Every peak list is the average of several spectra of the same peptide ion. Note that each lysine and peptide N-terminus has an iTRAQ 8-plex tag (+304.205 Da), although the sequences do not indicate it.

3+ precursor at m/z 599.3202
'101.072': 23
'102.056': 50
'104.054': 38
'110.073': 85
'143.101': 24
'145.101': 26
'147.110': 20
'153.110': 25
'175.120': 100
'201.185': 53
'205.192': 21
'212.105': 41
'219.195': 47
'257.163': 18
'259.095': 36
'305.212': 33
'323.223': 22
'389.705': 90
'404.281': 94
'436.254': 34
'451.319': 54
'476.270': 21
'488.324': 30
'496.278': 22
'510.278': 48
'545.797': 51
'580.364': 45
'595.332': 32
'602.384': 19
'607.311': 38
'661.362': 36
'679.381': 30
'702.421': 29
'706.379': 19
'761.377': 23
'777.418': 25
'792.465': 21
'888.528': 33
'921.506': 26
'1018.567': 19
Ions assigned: 175.120 -> y1; 476.270 -> y4; 607.311 -> y5; 706.379 -> y6; 777.418 -> y7; 1018.567 -> y9; 389.705 -> b4^2+; 510.278 -> b6^2+; 545.797 -> b7^2+; 595.332 -> b8^2+; 257.163 -> y2-NH3; 761.377 -> b4-NH3; 101.072 -> immonium Q; 104.054 -> immonium M; 305.212 -> intact tag
Proposed peptide: SRDDLQAVMAMVR
Probability: 99%
PTMs: only the fixed ones | Theoretical neutral mass: 1794.9387 Da | Share of listed intensity explained: 39% | Bonds covered: 6 of 12 | From protein: Nucleotide-binding protein YajQ (yajQ, P0A8E7) | Protein's organism: Escherichia coli

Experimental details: In terms of species, the sample is from Escherichia coli. MS2 fragmentation method: HCD.